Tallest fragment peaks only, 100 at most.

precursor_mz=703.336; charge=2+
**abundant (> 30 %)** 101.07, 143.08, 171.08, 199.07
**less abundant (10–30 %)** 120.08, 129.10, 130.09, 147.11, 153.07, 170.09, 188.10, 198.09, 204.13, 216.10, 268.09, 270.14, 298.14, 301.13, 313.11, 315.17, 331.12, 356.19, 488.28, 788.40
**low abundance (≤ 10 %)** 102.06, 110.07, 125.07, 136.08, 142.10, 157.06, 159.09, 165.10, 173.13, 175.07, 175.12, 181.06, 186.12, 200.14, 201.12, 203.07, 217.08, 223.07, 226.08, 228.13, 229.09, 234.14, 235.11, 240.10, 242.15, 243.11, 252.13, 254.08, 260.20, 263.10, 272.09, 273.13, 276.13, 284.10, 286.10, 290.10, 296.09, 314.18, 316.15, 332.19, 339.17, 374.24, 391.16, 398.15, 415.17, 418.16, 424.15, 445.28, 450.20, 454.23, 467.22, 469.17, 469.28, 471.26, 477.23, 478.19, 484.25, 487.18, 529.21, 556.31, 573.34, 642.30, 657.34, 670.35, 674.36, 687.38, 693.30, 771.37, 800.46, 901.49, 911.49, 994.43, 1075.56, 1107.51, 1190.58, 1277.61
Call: [+57.0215]-ASDSSINWNNLK, good
PTMs: carbamidomethylation on the N-terminus
Elemental formula: C59H92N18O22
Calculated monoisotopic mass: 1404.6634 Da
Peak identities:
101.07 → a1
129.10 → y1-H2O
130.09 → y1-NH3
147.11 → y1
159.09 → imm. W
188.10 → a2
198.09 → b2-H2O
216.10 → b2
260.20 → y2
272.09 → int. SDS-H2O
290.10 → int. SDS
313.11 → b3-H2O
315.17 → int. SIN
331.12 → b3
374.24 → y3
415.17 → int. NWN
418.16 → b4
471.26 → y4-NH3
487.18 → b5-H2O
488.28 → y4
529.21 → int. NWNN
657.34 → y5-NH3
674.36 → y5
771.37 → y6-NH3
788.40 → y6
901.49 → y7
1075.56 → y9
1190.58 → y10
1277.61 → y11

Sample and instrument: This one is from Rattus norvegicus. Recorded for this sample: method: nanoLC-MS/MS, data-dependent acquisition, label-free. Proteolysis: trypsin.